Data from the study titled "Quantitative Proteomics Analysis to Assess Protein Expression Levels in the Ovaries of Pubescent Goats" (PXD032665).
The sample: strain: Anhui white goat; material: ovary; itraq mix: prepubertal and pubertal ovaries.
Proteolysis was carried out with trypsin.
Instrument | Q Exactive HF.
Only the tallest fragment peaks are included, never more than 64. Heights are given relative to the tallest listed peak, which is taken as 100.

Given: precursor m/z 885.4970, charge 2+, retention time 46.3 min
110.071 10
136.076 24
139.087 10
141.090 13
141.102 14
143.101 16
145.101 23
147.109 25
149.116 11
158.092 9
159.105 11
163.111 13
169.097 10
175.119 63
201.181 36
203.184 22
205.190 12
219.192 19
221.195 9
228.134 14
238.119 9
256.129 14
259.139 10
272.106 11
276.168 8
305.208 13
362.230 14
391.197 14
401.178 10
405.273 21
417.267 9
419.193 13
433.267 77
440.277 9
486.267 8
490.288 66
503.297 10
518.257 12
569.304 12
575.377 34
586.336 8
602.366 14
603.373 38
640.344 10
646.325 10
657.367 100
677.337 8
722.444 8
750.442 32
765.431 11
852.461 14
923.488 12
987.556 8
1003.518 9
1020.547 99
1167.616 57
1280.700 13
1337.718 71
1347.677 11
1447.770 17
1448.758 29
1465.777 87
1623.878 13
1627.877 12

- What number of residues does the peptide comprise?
  Length: 13 residues.

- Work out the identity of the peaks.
  175.119 → y1
276.168 → y2
503.297 → y4
602.366 → y5
765.431 → y6
852.461 → y7
923.488 → y8
1020.547 → y9
1167.616 → y10
1280.700 → y11
1337.718 → y12
433.267 → b1
490.288 → b2
603.373 → b3
750.442 → b4
158.092 → y1-17
259.139 → y2-17
486.267 → y4-17
1003.518 → y9-17
987.556 → b7-18
405.273 → a1
575.377 → a3
141.102 → internal-PA-28
169.097 → internal-PA
228.134 → internal-VQ
238.119 → internal-PAS-18
256.129 → internal-PAS
391.197 → internal-YVQ
419.193 → internal-PASY
136.076 → imm(Y)

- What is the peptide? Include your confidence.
  [iTRAQ8plex]-QGIFPASYVQVTR (confident)